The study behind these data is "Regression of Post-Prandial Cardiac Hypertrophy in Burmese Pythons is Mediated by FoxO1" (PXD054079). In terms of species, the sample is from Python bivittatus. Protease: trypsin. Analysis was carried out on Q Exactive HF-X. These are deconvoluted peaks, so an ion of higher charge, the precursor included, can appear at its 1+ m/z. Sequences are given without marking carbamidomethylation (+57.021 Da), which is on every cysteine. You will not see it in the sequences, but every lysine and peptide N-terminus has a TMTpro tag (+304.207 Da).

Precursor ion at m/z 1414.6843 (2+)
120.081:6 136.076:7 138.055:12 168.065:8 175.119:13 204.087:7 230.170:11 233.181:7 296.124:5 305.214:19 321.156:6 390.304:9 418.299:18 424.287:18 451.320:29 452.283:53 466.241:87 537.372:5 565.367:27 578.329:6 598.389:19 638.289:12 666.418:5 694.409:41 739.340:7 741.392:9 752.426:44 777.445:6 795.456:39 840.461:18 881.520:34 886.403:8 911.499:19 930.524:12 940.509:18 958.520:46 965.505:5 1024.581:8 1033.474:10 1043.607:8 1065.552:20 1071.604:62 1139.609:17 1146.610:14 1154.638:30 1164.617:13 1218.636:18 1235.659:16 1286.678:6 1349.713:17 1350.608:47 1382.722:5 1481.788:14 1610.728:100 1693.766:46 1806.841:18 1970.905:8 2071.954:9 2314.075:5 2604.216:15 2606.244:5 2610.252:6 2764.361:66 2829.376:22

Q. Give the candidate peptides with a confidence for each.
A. FLETYLM[Oxidation]PYPGYFFTGDGAYR - very strong, 99%

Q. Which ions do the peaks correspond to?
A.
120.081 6 immonium F
136.076 7 immonium Y
138.055 12 ?
168.065 8 ?
175.119 13 y1
204.087 7 ?
230.170 11 ?
233.181 7 ?
296.124 5 ?
305.214 19 tag ion
321.156 6 y2-NH3
390.304 9 ?
418.299 18 ?
424.287 18 a1
451.320 29 ?
452.283 53 b1
466.241 87 y4
537.372 5 a2
565.367 27 b2
578.329 6 ?
598.389 19 ?
638.289 12 y6
666.418 5 a3
694.409 41 b3
739.340 7 y7
741.392 9 ?
752.426 44 ?
777.445 6 b4-H2O
795.456 39 b4
840.461 18 ?
881.520 34 ?
886.403 8 y8
911.499 19 ?
930.524 12 a5
940.509 18 b5-H2O
958.520 46 b5
965.505 5 ?
1024.581 8 ?
1033.474 10 y9
1043.607 8 a6
1065.552 20 ?
1071.604 62 b6
1139.609 17 ?
1146.610 14 ?
1154.638 30 b7-CH4SO
1164.617 13 ?
1218.636 18 b7
1235.659 16 ?
1286.678 6 ?
1349.713 17 ?
1350.608 47 y12
1382.722 5 ?
1481.788 14 ?
1610.728 100 y14
1693.766 46 y15-CH4SO
1806.841 18 y16-CH4SO
1970.905 8 ?
2071.954 9 ?
2314.075 5 ?
2604.216 15 ?
2606.244 5 ?
2610.252 6 ?
2764.361 66 ?
2829.376 22 ?

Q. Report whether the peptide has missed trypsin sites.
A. Missed cleavages: none.